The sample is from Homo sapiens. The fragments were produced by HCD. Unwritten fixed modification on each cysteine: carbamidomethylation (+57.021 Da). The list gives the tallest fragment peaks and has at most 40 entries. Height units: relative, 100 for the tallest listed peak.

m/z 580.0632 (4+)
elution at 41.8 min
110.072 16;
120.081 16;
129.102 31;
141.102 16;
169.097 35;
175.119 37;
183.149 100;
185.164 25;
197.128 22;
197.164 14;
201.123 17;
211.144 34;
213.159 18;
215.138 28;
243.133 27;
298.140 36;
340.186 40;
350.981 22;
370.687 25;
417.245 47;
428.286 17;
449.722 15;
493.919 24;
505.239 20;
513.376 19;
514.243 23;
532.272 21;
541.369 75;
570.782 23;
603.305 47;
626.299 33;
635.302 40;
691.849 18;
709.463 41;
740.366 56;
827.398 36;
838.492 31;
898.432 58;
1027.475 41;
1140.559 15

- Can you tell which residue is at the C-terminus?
  Arginine, symbol R.

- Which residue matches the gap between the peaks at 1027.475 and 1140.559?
  The interval measures 113.084 and matches leucine or isoleucine (L/I), residue mass 113.084.

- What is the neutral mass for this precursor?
  Multiplying (m/z − 1.00728) by 4 gives a neutral mass of 2316.224 Da.

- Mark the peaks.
    175.12 y(1)
  417.25 y(3)
  532.27 y(4)
  603.31 y(5)
  740.37 y(6)
  370.69 y(6)++
  827.40 y(7)
  898.43 y(8)
  449.72 y(8)++
  1027.48 y(9)
  514.24 y(9)++
  1140.56 y(10)
  570.78 y(10)++
  635.30 y(11)++
  691.85 y(12)++
  493.92 y(13)+++
  428.29 b(4)
  541.37 b(5)
  709.46 b(7)
  838.49 b(8)
  505.24 y(9)-H2O++
  626.30 y(11)-H2O++
  211.14 b(2)-NH3
  513.38 a(5)
  141.10 internal PA-CO
  169.10 internal PA
  185.16 internal VL-CO
  201.12 internal VT
  213.16 internal VL
  215.14 internal IE-CO
  243.13 internal IE
  298.14 internal PAE
  340.19 internal EPI
  110.07 imm(H)

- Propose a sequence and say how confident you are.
  KVTVLPAEPIEIEASHADIER
Est. probability: 99%

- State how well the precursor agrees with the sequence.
  The calculated value is m/z 580.0654, and the resulting error is -3.8 ppm.

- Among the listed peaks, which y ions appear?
  y1, y3, y4, y5, y6, y7, y8, y9, y10, y11, y12 and y13.

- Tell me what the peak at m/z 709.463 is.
  At m/z 709.463 the ion is b(7), which denotes the first 7 residues (KVTVLPA), charge 1+.